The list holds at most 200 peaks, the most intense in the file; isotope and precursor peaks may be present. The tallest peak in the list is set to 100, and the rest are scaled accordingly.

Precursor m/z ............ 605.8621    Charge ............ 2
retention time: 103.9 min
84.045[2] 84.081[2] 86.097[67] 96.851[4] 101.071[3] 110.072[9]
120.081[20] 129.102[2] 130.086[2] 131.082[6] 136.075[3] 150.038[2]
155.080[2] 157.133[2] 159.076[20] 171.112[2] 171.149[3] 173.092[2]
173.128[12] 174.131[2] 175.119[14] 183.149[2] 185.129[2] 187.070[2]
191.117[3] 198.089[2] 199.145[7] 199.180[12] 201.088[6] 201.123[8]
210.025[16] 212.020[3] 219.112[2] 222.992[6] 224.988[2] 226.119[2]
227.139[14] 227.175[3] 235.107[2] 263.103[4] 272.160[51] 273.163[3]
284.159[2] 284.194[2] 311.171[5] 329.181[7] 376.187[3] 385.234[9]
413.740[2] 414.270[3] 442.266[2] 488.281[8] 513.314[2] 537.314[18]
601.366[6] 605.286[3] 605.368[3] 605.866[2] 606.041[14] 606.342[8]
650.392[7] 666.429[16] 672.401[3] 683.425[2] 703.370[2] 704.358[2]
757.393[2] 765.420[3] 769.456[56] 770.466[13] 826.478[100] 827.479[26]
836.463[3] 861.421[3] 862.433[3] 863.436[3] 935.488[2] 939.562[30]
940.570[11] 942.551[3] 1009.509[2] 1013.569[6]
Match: SALLGPALALER [99%]
Molecular formula: C54H95N15O16
Calculated mass: 1209.7081 Da
Mass error: +1.3 ppm
Matched intensity: 63%
Ion assignments:
m/z 826.478: y8
m/z 86.097: immonium L/I
m/z 769.456: y7
m/z 272.160: b3
m/z 939.562: y9
m/z 827.479: y8 M+1
m/z 159.076: b2
m/z 175.119: y1
m/z 770.466: y7 M+1
m/z 199.180: internal-LL-CO
m/z 940.570: y9 M+1
m/z 385.234: y7 2+
m/z 488.281: y4
m/z 601.366: y5
m/z 131.082: a2
m/z 273.163: b3 M+1
m/z 227.175: internal-LL
m/z 414.270: a5
m/z 672.401: y6
m/z 157.133: internal-AL-CO
m/z 284.194: internal-LLG
m/z 442.266: b5
m/z 155.080: internal-GP
m/z 226.119: internal-GPA
m/z 413.740: y8 2+
m/z 185.129: internal-AL
m/z 84.045: immonium E-H2O
m/z 171.112: internal-LG

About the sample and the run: Sample source (organism): Pseudomonas aeruginosa PAO1. Sample details: strain: PAO1; material: cell lysate; medium: iron-starvation medium. Digestion protease: trypsin. Mass spectrometer used: Q Exactive.